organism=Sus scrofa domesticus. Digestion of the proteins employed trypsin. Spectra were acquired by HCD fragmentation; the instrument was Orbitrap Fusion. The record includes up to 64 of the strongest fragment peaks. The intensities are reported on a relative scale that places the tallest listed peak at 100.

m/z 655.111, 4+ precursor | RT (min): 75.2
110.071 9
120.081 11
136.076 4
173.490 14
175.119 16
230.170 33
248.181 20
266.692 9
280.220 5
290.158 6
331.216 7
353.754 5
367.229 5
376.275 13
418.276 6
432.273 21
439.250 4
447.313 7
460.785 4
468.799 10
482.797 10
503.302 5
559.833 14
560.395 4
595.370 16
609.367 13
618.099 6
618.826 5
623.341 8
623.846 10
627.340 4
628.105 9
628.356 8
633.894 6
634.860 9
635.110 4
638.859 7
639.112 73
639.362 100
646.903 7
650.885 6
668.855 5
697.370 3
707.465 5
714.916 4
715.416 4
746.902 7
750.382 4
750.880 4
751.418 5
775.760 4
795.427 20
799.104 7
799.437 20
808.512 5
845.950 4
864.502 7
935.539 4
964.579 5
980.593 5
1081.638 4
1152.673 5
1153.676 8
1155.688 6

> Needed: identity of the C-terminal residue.
Arginine, symbol R.

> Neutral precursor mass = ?
2616.415 Da, which is the difference m/z − 1.00728 multiplied by 4.

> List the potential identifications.
* (tmt)-K(tmt)FETPGVM(ox)QFTSEEK(tmt)R (prob. 0.99)

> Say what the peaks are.
ion	m/z
imm F	120.081
y1	175.119
whole tag	230.170
y2++	266.692
y3++	331.216
b3++	432.273
y5++	439.250
b4++	482.797
b6++	559.833
b7++	609.367
y8-NH3++	618.826
y8++	627.340
parent-CH4SO++++	639.112
parent-CH4SO++++ isotope	639.362
y10++	750.382
y10++ isotope	750.880
b4	964.579
Apparently also in the isolation window: (tmt)-TTATFIAK(tmt) (2+, m/z 655.91): y1 376.275, y2 447.313, b3 503.302, y3 560.395, y4 707.465, b5 751.418, y5 808.512, b6 864.502, b7 935.539, y7 980.593